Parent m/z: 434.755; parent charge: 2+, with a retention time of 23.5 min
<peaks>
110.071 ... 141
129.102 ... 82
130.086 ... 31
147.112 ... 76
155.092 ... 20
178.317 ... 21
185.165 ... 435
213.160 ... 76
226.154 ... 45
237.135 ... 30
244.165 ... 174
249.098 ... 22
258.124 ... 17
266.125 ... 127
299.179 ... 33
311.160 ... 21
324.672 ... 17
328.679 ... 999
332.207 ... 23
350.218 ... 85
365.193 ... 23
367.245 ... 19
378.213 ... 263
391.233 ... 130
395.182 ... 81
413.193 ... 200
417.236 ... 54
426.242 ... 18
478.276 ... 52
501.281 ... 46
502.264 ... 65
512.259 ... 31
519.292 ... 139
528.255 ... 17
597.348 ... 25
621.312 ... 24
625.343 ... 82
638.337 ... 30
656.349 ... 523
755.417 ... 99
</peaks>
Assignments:
  147.112 y(1)
  244.165 y(2)
  391.233 y(3)
  519.292 y(4)
  656.349 y(5)
  328.679 y(5)++
  755.417 y(6)
  378.213 y(6)++
  213.160 b(2)
  350.218 b(3)
  478.276 b(4)
  625.343 b(5)
  129.102 y(1)-H2O
  130.086 y(1)-NH3
  226.154 y(2)-H2O
  501.281 y(4)-H2O
  502.264 y(4)-NH3
  332.207 b(3)-H2O
  185.165 a(2)
  597.348 a(5)
  426.242 prec-NH3++
  237.135 int(VH)
  266.125 int(HQ)
  365.193 int(VHQ)
  413.193 int(HQF)
  512.259 int(VHQF)
  110.071 imm H
First choice: LVHQFPK (99%)
Mods: none
Share of listed intensity explained: 91%
Bond coverage: 6 of 6
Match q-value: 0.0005
Stretches of unproven order: none

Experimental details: The study's record names Yarrowia lipolytica and Rhodotorula toruloides. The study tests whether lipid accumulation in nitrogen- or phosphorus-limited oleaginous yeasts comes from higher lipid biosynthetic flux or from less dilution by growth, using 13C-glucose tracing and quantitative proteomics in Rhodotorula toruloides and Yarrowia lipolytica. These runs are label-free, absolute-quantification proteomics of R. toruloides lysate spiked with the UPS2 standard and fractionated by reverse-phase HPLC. Conditions of this sample: strain: IFO0880; material: cells; method: label-free data-dependent acquisition, Orbitrap Fusion Lumos. The peptides come from proteins digested with trypsin. Fragment ions were generated by HCD.